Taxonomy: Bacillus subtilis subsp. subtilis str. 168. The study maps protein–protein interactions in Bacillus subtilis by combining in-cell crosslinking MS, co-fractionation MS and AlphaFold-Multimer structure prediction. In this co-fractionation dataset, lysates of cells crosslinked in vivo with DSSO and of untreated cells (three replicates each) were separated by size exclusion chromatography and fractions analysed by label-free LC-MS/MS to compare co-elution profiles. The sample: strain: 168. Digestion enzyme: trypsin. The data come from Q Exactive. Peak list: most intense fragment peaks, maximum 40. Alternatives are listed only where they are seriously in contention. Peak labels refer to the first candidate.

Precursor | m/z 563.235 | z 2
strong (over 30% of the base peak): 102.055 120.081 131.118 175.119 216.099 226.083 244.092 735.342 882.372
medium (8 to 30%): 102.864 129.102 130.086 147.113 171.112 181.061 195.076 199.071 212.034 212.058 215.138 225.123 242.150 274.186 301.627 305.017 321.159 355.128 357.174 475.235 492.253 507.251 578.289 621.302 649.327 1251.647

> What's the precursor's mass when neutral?
The expression (m/z − 1.00728) × 2 evaluates to 1124.455 Da.

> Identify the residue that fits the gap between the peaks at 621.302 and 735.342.
The spacing comes out at 114.040. That corresponds to asparagine (N), residue mass 114.043.

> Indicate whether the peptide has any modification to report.
Yes; oxidation on M3 and dioxidation on W6.

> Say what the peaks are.
- 102.06: imm E
- 175.12: y1
- 216.10: a2
- 226.08: b2-H2O
- 244.09: b2
- 274.19: y2
- 475.24: y3-NH3
- 492.25: y3
- 621.30: y4
- 735.34: y5
- 882.37: y6

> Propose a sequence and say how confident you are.
NEM(ox)NEW(diox)VR (confidence 90%)

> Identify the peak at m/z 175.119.
m/z 175.119 corresponds to y1, i.e. the last residue (R), charge 1+.

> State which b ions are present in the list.
b2.